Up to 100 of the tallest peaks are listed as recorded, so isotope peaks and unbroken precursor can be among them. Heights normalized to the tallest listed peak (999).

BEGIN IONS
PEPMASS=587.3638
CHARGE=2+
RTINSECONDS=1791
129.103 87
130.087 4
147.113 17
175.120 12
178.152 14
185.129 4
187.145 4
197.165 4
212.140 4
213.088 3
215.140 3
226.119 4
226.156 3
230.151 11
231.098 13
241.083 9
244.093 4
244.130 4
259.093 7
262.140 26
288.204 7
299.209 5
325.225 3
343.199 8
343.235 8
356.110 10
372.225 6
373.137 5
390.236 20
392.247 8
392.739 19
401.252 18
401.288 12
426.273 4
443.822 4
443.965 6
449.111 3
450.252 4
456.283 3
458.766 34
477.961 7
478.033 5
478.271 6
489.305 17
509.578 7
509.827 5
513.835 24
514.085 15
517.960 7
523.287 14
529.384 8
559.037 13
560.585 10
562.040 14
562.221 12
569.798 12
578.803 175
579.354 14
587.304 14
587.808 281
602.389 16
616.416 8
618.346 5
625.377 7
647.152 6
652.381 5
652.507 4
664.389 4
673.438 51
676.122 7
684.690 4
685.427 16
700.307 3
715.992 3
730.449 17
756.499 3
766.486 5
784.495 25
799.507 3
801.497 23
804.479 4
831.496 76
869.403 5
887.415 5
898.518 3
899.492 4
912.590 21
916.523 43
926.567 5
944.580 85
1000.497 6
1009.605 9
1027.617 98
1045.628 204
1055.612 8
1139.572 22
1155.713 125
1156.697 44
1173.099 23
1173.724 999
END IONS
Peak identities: 147.113: y1+ | 262.140: y2+ | 390.236: y3+ | 489.305: y4+ | 602.389: y5+ | 730.449: y6+ | 831.496: y7+ | 944.580: y8+ | 1045.628: y9+ | 230.151: b2+ | 343.235: b3+ | 685.427: b6+ | 784.495: b7+ | 912.590: b8+ | 1027.617: b9+ | 129.103: y1-H2O+ | 130.087: y1-NH3+ | 244.130: y2-H2O+ | 372.225: y3-H2O+ | 926.567: y8-H2O+ | 212.140: b2-H2O+ | 325.225: b3-H2O+ | 426.273: b4-H2O+ | 766.486: b7-H2O+ | 1009.605: b9-H2O+ | 756.499: a7+ | 1173.724: parent+ | 343.199: internal ITQ | 456.283: internal ITQI
Top candidate: KTITQIVKDK - 0.99
PTMs: none
Chemical formula: C52H96N14O16
Mass error: +0.1 ppm
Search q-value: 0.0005
From protein: DNA-binding protein RFX6 (RFX6, Q8HWS3)
Location: 108-117
Measured neutral mass: 1172.713 Da
Order taken from the database: none
Likely co-fragmented peptide: EEDQGSKLIR/2 at m/z 587.81, with 175.120: y1+ | 259.093: b2+ | 288.204: y2+ | 401.288: y3+ | 529.384: y4+ | 616.416: y5+ | 673.438: y6+ | 801.497: y7+ | 887.415: b8+ | 916.523: y8+ | 1000.497: b9+

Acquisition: The material is from Homo sapiens. Recorded for this sample: strain: ECN90 beta-cell line; material: pancreatic beta cells; treatment: interferon-alpha; fraction: even HPLC fractions pool. The workflow contained no protease digestion step. Acquisition instrument: Q Exactive HF.